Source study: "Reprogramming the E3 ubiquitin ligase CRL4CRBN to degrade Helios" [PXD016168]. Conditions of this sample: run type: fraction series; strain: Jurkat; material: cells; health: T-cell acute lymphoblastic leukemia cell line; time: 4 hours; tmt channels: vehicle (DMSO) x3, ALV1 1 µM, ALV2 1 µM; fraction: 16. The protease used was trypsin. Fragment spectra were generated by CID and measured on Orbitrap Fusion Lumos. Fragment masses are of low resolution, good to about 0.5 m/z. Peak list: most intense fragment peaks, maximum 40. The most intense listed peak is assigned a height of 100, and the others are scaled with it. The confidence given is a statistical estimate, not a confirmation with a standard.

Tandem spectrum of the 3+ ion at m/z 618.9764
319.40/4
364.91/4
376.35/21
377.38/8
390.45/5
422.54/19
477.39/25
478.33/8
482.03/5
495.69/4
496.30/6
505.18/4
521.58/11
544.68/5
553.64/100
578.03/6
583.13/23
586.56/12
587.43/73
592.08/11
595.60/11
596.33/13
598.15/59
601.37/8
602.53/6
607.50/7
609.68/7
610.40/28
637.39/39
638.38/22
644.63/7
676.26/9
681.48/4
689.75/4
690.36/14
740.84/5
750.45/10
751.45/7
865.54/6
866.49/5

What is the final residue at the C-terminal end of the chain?
K (lysine).

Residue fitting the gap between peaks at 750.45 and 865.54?
Measured gap 115.09 versus residue mass 115.03: a match to aspartate (D).

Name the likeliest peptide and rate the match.
[TMT6plex]-M[Oxidation]DHVDFDIC[Carbamidomethyl]TK[TMT6plex]
How sure: 99%
Other contenders: none

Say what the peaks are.
b7++ (553.64), y3 (637.39), y2 (477.39), y3 isotope (638.38), y1 (376.35), b5++ (422.54), y4 (750.45), a3 (601.37), y2 isotope (478.33), y5 (865.54), b4++ (364.91), y3++ (319.40), b6++ (495.69)

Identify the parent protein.
Msx2-interacting protein (SPEN, Q96T58), residues 1230 to 1240.

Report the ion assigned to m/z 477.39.
m/z 477.39 is y2: the last 2 residues (TK), charge 1+.

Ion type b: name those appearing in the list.
b4, b5, b6 and b7.

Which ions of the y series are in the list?
y1, y2, y3, y4 and y5.